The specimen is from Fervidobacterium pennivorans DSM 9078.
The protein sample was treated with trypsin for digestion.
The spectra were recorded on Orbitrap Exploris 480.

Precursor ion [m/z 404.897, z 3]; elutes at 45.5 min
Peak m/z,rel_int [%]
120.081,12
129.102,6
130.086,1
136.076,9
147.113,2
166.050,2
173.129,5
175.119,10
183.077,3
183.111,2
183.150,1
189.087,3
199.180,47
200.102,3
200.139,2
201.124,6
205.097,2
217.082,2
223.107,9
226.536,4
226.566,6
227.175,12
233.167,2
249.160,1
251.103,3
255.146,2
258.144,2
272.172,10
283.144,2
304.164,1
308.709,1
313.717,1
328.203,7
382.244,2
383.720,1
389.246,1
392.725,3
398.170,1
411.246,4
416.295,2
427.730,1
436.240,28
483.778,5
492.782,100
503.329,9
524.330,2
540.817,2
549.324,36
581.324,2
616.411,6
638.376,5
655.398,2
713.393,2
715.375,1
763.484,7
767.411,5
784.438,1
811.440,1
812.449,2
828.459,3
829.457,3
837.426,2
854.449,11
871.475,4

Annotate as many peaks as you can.
immonium F 120.081
y1 175.119
y4 503.329
immonium Y 136.076
y6 763.484
y5 616.411
b2-NH3 183.077
b2 200.102
y6++ 382.244
y3-NH3++ 200.139
y3 416.295
y5++ 308.709

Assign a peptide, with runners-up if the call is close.
AQSYFLSIKR (prob. 99%)